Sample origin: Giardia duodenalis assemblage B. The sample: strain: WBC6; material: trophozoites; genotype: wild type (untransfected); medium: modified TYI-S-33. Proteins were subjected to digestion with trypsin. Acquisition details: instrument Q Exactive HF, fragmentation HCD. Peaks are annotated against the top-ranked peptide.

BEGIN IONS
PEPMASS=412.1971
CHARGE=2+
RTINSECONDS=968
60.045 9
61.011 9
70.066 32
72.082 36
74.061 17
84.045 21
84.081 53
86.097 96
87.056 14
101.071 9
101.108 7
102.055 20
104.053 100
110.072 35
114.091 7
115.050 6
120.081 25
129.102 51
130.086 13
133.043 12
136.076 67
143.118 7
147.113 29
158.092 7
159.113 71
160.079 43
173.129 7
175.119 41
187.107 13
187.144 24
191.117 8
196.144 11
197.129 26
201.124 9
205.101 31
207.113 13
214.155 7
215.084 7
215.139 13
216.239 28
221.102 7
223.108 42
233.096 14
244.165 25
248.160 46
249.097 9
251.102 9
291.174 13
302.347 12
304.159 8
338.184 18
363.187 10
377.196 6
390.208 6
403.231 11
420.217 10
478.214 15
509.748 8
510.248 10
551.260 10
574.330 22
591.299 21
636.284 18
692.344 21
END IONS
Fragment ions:
74.061,imm(T)
84.081,imm(K-17)
86.097,imm(L/I)
101.108,imm(K)
104.053,imm(M)
129.102,y1-18
130.086,y1-17
147.113,y1
205.101,a2
215.084,b2-18
233.096,b2
248.160,y2
363.187,y3
478.214,y4
591.299,y5
692.344,y6
Top candidate: MTLDDTK [0.99]
Mods: none | Monoisotopic mass: 822.3793 Da | Precursor mass error: +0.4 ppm | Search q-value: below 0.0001 | Protein: UVR domain-containing protein (QR46_4358, A0A132NNK1) | Species: Giardia duodenalis | Observed mass: 822.380 Da | Residues the ladder does not order: none